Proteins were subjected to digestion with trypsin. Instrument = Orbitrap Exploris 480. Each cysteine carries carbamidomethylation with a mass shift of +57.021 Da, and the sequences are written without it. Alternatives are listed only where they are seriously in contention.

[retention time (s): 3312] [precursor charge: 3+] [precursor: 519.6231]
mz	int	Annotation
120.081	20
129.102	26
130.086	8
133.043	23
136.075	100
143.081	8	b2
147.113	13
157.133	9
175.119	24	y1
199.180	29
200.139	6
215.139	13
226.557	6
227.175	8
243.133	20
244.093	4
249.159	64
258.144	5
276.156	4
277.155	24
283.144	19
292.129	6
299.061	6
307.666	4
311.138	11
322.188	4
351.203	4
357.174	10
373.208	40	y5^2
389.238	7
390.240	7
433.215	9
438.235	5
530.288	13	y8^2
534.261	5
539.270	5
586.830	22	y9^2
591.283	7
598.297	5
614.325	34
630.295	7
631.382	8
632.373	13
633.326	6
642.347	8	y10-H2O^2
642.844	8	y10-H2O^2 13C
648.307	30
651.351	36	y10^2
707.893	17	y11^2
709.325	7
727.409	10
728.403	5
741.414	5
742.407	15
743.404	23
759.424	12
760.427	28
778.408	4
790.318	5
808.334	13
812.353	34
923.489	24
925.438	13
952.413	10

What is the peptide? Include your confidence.
1) AAIELAKDWRLDR (near certain)

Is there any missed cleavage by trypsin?
2 in total, after K7 and R10.